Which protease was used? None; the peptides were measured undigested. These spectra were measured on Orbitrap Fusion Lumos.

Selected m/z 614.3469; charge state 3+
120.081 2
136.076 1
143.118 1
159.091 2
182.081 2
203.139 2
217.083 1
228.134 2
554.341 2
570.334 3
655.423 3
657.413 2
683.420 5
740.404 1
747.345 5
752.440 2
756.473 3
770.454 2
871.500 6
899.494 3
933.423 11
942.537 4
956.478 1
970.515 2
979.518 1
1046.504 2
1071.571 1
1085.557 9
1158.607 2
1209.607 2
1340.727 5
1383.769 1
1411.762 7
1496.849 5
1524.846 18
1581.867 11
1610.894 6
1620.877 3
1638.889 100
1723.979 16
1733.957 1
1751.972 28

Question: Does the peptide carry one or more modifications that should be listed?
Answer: None to report.

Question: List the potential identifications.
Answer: GVRGSLLSEADVRALGGLA
Estimated confidence: very strong, 99%
Runners-up: none

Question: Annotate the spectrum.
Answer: {"y2": 203.139, "y8": 756.473, "y9": 871.500, "y10": 942.537, "y11": 1071.571, "y12": 1158.607, "b6": 570.334, "b7": 683.420, "b8": 770.454, "b9": 899.494, "b11": 1085.557, "b13": 1340.727, "b14": 1411.762, "b15": 1524.846, "b16": 1581.867, "b17": 1638.889, "b18": 1751.972, "b8-18": 752.440, "b17-18": 1620.877, "b18-18": 1733.957, "a7": 655.423, "a14": 1383.769, "a15": 1496.849, "a17": 1610.894, "a18": 1723.979, "int SE": 217.083, "int LGG": 228.134}

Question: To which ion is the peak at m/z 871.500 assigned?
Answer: m/z 871.500 corresponds to y9, i.e. the last 9 residues (DVRALGGLA), charge 1+.